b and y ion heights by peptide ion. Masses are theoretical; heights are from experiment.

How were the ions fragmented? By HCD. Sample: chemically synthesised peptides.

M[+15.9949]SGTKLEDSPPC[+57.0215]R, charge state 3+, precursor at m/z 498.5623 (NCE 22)
175.119 4 y1
235.075 23 b2
261.123 5 b5(2+)
265.131 100 y4(2+)
292.096 2 b3
308.647 20 y5(2+)
335.150 2 y2
366.161 3 y6(2+)
382.186 15 b7(2+)
393.144 1 b4
430.682 8 y7(2+)
432.202 82 y3
439.700 20 b8(2+)
483.216 34 b9(2+)
487.224 17 y8(2+)
521.239 3 b5
529.255 95 y4
531.742 7 b10(2+)
551.271 5 y9(2+)
601.795 12 y10(2+)
616.287 30 y5
630.306 83 y11(2+)
634.323 4 b6
673.822 59 y12(2+)
731.314 20 y6
763.365 7 b7
860.357 6 y7
878.392 9 b8
965.424 19 b9
973.441 2 y8

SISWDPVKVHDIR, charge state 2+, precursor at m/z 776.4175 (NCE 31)
175.119 9 y1
201.123 15 b2
288.155 11 b3
288.203 100 y2
384.230 2 y6(2+)
403.230 4 y3
433.764 1 y7(2+)
482.290 25 y8(2+)
539.804 8 y9(2+)
540.289 15 y4
589.262 6 b5
632.844 8 y10(2+)
639.357 12 y5
676.359 41 y11(2+)
686.314 1 b6
732.902 1 y12(2+)
767.452 13 y6
785.383 2 b7
866.521 4 y7
913.478 1 b8
963.573 65 y8
1012.546 6 b9
1078.600 19 y9
1149.605 2 b10
1264.632 35 b11
1351.712 8 y11
1377.716 2 b12

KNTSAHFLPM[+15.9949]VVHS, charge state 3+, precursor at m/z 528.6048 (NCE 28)
106.050 2 y1
243.109 51 y2
320.164 83 b6(2+)
342.177 9 y3
343.171 41 y6(2+)
393.698 92 b7(2+)
399.713 5 y7(2+)
441.246 10 y4
450.240 38 b8(2+)
473.247 2 y8(2+)
498.767 5 b9(2+)
502.262 19 b5
541.776 7 y9(2+)
572.284 27 b10(2+)
577.295 4 y10(2+)
588.281 5 y5
620.811 3 y11(2+)
621.819 26 b11(2+)
639.321 57 b6
671.335 19 y12(2+)
671.353 19 b12(2+)
685.334 100 y6
728.356 23 y13(2+)
786.389 15 b7
899.473 15 b8
945.486 9 y8

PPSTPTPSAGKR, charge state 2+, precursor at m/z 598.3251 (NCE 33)
175.119 37 y1
195.113 15 b2
282.145 16 b3
308.182 4 y6(2+)
358.706 3 y7(2+)
383.193 26 b4
407.233 14 y8(2+)
457.756 10 y9(2+)
549.799 54 y11(2+)
581.293 9 b6
615.357 32 y6
716.405 5 y7
813.458 100 y8
914.505 17 y9
1001.537 31 y10
1021.531 6 b11
1098.590 28 y11

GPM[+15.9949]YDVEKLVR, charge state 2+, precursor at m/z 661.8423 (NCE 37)
155.081 37 b2
175.119 36 y1
274.187 12 y2
302.117 21 b3
372.242 3 y6(2+)
387.271 17 y3
429.756 3 y7(2+)
465.180 3 b4
511.287 11 y8(2+)
515.366 36 y4
580.207 4 b5
584.805 5 y9(2+)
633.332 11 y10(2+)
644.409 39 y5
743.477 72 y6
858.504 84 y7
1021.568 100 y8
1168.603 13 y9

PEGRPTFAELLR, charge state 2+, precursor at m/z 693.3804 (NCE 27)
175.119 22 y1
227.103 3 b2
288.203 2 y2
401.287 9 y3
440.225 11 b4
493.241 4 b9(2+)
580.333 100 y10(2+)
606.325 4 b11(2+)
946.536 26 y8
985.474 12 b9
1098.558 5 b10
1211.642 11 b11

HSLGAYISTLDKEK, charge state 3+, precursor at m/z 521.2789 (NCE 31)
147.113 20 y1
202.629 2 y3(2+)
225.098 10 b2
276.155 5 y2
315.156 5 b6(2+)
316.684 3 y5(2+)
338.182 4 b3
367.208 10 y6(2+)
371.698 4 b7(2+)
404.250 10 y3
410.724 27 y7(2+)
415.214 6 b8(2+)
466.241 49 b5
519.277 22 y4
629.304 100 b6
632.361 22 y5
669.369 7 y12(2+)
708.362 4 b13(2+)
712.885 7 y13(2+)
733.409 26 y6
742.388 16 b7
820.441 74 y7
829.420 4 b8
933.525 8 y8

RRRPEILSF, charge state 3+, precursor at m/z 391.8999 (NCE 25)
157.108 1 b2(2+)
166.086 100 y1
235.159 2 b3(2+)
253.118 42 y2
348.207 26 b5(2+)
366.202 1 y3
404.749 33 b6(2+)
461.291 96 b7(2+)
469.311 2 b3
504.807 62 b8(2+)